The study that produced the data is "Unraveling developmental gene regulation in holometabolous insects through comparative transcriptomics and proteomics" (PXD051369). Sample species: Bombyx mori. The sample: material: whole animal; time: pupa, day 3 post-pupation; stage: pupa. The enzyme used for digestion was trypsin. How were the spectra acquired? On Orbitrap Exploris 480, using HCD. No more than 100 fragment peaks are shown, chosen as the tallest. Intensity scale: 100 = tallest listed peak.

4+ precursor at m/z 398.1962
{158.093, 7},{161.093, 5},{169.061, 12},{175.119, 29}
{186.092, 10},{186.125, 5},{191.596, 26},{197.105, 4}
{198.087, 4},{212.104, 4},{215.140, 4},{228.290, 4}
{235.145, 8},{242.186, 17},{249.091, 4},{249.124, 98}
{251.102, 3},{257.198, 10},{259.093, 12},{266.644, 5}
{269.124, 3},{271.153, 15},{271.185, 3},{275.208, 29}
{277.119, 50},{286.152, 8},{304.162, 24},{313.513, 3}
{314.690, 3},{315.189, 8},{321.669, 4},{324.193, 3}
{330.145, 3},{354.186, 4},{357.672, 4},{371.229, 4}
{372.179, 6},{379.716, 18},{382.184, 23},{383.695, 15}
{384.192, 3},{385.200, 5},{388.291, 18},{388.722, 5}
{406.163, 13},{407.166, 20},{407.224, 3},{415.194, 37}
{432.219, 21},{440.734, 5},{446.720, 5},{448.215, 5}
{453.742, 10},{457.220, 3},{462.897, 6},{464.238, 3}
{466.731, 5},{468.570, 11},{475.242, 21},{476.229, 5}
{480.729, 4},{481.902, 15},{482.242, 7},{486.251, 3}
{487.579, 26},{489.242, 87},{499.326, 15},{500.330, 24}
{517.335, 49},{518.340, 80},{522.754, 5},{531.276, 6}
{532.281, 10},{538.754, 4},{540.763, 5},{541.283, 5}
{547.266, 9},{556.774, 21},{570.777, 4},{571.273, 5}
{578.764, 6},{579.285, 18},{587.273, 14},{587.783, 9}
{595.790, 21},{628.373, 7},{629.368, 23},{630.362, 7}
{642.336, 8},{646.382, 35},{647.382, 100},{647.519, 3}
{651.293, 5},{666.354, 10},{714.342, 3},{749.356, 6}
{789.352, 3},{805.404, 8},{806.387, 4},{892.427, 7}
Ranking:
1. EGGRPMRPNYQER: near certain
Intensity explained: 37%; Bond coverage: 8 of 12; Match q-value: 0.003
Peaks accounted for: 249.124 b5²⁺; 489.242 b9-H2O²⁺; 415.194 y3-NH3; 175.119 y1; 191.596 b4-H2O²⁺; 487.579 y12³⁺; 304.162 y2; 382.184 b4-H2O; 595.790 y9²⁺; 432.219 y3; 383.695 b7-H2O²⁺; 271.153 internal GGR; 587.273 y9-NH3²⁺; 169.061 b2-H2O; 468.570 y11³⁺; 547.266 y8²⁺; 286.152 y2-H2O; 158.093 y1-NH3; 571.273 b10-NH3²⁺; 385.200 internal RPM; 806.387 y6; 538.754 y8-NH3²⁺; 570.777 b10-H2O²⁺; 384.192 b7-NH3²⁺; 789.352 y6-NH3